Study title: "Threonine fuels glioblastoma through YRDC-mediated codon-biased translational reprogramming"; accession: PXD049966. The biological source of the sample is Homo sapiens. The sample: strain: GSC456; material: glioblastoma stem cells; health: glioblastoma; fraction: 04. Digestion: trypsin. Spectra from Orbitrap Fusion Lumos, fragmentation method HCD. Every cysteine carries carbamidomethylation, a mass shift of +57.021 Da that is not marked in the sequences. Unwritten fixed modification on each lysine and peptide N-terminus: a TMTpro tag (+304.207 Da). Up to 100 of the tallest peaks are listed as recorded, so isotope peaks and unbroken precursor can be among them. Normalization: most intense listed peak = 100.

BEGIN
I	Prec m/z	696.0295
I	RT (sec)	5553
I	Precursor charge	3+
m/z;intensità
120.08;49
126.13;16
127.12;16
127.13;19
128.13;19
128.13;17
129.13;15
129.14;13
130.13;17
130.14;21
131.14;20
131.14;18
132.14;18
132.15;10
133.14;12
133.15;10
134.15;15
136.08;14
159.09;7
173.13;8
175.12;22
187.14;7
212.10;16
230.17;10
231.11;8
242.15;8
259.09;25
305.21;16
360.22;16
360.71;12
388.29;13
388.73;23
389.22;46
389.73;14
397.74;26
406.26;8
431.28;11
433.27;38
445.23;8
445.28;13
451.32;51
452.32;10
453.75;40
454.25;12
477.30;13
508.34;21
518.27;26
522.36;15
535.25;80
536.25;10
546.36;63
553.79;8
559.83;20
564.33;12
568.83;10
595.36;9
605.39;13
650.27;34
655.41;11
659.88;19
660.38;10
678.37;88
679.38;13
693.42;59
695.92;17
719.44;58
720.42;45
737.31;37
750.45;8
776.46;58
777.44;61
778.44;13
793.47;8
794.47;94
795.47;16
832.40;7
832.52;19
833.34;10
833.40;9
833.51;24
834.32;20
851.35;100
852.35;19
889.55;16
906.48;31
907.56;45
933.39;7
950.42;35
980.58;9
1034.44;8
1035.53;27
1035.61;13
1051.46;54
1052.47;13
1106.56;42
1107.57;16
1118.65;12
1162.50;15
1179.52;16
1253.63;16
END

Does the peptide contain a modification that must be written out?
Yes, the peptide bears deamidation on N11.

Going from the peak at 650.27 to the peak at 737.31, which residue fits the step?
With a residue mass of 87.03, serine (S) matches the gap of 87.04.

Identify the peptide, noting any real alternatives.
1. QLFTLQTVNSN[+0.9840]GTSDR [99%]

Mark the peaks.
  120.08 immonium F
  126.13 reporter
  127.12 reporter
  127.13 reporter
  128.13 reporter
  128.13 reporter
  129.13 reporter
  129.14 reporter
  130.13 reporter
  130.14 reporter
  131.14 reporter
  131.14 reporter
  132.14 reporter
  132.15 reporter
  133.14 reporter
  133.15 reporter
  134.15 reporter
  175.12 y1
  242.15 int(LQ)
  305.21 cleaved tag
  433.27 b1
  535.25 y5
  536.25 y5 iso1
  546.36 b2
  650.27 y6
  693.42 b3
  737.31 y7
  776.46 b4-H2O
  777.44 b4-NH3
  778.44 b4-NH3 iso1
  794.47 b4
  795.47 b4 iso1
  833.34 y8-H2O
  834.32 y8-NH3
  851.35 y8
  852.35 y8 iso1
  889.55 b5-H2O
  907.56 b5
  933.39 y9-NH3
  950.42 y9
  1034.44 y10-NH3
  1035.61 b6
  1051.46 y10
  1052.47 y10 iso1
  1118.65 b7-H2O
  1162.50 y11-NH3
  1179.52 y11

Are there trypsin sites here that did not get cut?
No, none.

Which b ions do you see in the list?
b1, b2, b3, b4, b5 and b6.

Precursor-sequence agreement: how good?
The calculated m/z equals 696.0294; accordingly, the error equals +0.2 ppm.

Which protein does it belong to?
Ubiquitin carboxyl-terminal hydrolase 11 (USP11, P51784), residues 715 to 730.